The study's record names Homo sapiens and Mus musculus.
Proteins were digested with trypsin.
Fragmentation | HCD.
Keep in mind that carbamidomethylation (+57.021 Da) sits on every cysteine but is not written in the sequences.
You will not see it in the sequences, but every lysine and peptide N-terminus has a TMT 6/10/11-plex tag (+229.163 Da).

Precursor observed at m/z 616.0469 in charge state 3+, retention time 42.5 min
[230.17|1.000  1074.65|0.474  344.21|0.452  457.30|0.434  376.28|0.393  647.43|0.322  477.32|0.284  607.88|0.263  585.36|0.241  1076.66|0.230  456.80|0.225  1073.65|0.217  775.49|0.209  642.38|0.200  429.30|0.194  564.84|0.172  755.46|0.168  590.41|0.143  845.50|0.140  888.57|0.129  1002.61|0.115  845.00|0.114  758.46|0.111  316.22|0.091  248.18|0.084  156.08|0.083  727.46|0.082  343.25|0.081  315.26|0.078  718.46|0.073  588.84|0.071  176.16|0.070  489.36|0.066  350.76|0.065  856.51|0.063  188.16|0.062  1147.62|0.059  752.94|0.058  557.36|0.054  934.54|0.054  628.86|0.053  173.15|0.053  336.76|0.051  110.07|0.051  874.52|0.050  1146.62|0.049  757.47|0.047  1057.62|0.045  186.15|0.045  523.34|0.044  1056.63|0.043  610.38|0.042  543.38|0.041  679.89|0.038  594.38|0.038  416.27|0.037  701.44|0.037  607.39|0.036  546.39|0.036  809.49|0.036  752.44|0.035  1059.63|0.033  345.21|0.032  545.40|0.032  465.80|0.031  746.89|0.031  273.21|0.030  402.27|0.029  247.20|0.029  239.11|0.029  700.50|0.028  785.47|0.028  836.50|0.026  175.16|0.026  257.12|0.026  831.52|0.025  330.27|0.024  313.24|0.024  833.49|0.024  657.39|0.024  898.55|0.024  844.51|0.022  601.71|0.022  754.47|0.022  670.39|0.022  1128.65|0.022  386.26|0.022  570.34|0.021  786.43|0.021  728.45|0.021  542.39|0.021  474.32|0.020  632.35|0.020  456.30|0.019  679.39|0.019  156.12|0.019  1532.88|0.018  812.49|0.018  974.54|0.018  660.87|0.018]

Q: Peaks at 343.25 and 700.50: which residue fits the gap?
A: Delta = 357.25; match: lysine (K) with a TMT 6/10/11-plex tag (residue mass 357.26).

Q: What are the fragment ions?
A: cleaved tag 230.17, a1 315.26, b1 343.25, b2++ 350.76, y1 376.28, b4++ 456.80, y2 489.36, b6++ 564.84, y3 590.41, precursor-NH3+++ 610.38, b7++ 628.86, b8-H2O++ 670.39, b8++ 679.39, b2 700.50, y4-NH3 701.44, y4 718.46, y9++ 752.44, y9++ M+1 752.94, y5 833.49, y6 934.54, y8 1146.62, y8 M+1 1147.62

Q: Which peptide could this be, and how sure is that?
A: IKPDTDQTLK
Conf.: 0.99
Next best: n/a

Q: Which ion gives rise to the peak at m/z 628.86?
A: m/z 628.86 is due to b7++, that is, the first 7 residues (IKPDTDQ), charge 2+.

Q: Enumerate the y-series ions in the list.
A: y1, y2, y3, y4, y5, y6, y8 and y9.